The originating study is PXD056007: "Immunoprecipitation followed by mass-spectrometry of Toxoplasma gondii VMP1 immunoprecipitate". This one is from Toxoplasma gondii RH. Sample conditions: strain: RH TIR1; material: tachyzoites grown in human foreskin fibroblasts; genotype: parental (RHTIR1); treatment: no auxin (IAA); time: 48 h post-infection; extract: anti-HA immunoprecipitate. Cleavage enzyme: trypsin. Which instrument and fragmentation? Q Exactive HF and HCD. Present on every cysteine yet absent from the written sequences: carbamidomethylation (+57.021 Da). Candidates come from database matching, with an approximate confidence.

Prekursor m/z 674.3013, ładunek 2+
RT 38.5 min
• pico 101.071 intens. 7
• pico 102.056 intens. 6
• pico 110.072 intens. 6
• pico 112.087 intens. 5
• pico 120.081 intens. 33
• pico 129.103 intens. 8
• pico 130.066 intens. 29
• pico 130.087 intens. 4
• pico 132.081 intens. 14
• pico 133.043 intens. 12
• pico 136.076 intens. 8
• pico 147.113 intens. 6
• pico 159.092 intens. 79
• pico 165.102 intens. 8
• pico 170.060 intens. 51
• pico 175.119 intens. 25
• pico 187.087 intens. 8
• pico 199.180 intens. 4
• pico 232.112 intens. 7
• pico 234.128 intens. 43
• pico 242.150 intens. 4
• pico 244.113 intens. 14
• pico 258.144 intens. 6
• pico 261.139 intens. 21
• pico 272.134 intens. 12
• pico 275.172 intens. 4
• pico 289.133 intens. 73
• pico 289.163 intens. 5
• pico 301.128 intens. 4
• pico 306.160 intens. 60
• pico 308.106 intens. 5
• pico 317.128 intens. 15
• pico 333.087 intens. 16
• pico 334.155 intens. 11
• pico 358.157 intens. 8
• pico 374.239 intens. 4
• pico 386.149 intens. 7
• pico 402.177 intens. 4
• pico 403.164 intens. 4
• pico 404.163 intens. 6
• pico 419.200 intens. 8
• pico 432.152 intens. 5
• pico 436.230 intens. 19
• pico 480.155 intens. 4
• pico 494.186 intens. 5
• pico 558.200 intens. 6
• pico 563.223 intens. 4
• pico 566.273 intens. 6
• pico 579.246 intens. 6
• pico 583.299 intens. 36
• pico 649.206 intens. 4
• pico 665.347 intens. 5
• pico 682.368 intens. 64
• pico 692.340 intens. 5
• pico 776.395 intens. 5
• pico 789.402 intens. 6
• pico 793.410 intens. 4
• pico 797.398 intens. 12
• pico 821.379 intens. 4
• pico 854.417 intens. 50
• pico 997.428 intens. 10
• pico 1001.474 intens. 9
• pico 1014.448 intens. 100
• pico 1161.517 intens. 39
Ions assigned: y1 = 175.119; y2 = 289.163; y3 = 436.230; y4 = 583.299; y5 = 682.368; y6 = 797.398; y7 = 854.417; y8 = 1014.448; y9 = 1161.517; b2 = 334.155; b3 = 494.186; y2-NH3 = 272.134; y3-NH3 = 419.200; y4-NH3 = 566.273; y5-NH3 = 665.347; y8-NH3 = 997.428; a2 = 306.160; FC internal = 308.106; CGD internal = 333.087; CGDV internal = 432.152; FCGD internal = 480.155; Imm-R-NH3 = 112.087; Imm-F = 120.081; Imm-C(cam) = 133.043; Imm-W = 159.092
Hits:
1. WFCGDVFFNR (very strong, 99%)
Modifications: only the fixed ones
Chemical formula: C64H82N16O15S
Calculated mass: 1346.5866 Da
Protein match: Rhoptry kinase family protein ROP11 (Incomplete catalytic triad) (BN1205_068600, B9Q8A9)
Protein positions: 439-448
Taxon: Toxoplasma gondii